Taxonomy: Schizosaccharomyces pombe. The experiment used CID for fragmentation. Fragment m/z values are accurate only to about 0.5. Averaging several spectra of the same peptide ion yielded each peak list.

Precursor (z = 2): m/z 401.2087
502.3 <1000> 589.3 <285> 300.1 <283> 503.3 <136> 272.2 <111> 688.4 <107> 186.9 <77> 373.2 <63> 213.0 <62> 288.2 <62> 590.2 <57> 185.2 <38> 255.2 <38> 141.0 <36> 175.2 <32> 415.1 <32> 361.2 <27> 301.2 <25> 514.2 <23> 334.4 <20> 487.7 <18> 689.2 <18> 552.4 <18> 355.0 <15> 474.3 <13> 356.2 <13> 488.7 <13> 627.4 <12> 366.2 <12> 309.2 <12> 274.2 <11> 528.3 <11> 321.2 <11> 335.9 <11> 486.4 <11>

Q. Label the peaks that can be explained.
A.
* 175.2 = y1
* 185.2 = a2
* 255.2 = y2-NH3
* 272.2 = y2 or a3
* 300.1 = b3
* 502.3 = y4
* 503.3 = y4 iso1
* 589.3 = y5
* 590.2 = y5 iso1
* 688.4 = y6

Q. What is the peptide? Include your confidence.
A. IVSDDPR
Posterior probability: 99%

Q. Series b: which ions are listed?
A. b3.

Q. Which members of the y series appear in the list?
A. y1, y4, y5 and y6.